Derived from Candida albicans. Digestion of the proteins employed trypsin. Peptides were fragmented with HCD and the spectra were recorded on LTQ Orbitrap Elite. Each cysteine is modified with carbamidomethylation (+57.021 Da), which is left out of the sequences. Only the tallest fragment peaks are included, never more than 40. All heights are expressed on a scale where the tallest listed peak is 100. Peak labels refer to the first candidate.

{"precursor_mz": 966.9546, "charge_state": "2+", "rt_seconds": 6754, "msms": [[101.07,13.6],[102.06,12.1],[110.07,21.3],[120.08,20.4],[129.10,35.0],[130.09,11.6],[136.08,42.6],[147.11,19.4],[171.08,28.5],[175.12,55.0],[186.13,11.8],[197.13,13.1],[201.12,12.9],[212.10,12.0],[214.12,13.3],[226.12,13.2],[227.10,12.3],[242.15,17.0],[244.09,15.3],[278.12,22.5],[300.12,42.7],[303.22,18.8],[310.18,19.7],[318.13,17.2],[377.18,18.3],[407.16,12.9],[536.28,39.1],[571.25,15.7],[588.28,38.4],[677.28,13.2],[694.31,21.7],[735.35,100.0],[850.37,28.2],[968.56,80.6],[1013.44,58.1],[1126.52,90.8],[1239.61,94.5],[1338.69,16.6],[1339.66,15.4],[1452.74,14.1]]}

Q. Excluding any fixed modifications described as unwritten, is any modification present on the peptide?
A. No.

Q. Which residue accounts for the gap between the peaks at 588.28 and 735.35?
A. For a gap of 147.07, the match is phenylalanine (F), with residue mass 147.07.

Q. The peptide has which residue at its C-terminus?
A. Arginine, i.e. R.

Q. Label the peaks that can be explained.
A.
y1 +R: 175.12
y3 +SD: 377.18
y5 +PN: 588.28
y6 +F: 735.35
y7 +D: 850.37
y8 +Y: 1013.44
y9 +I: 1126.52
y10 +I: 1239.61
y11 +V: 1338.69
b3 +STE: 318.13
b6 +YNV: 694.31
y5-NH3: 571.25
b2-H2O: 171.08
b3-H2O: 300.12
b6-NH3: 677.28
internal-NV-CO: 186.13
internal-PN: 212.10
internal-NV: 214.12
internal-YN: 278.12
internal-EYN: 407.16
imm(E): 102.06
imm(F): 120.08
imm(Y): 136.08

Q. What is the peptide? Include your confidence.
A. STEYNVIIYDFPNSDR - confident, 99%

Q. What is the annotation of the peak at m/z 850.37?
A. At m/z 850.37 the ion is y7, which denotes the last 7 residues (DFPNSDR), charge 1+.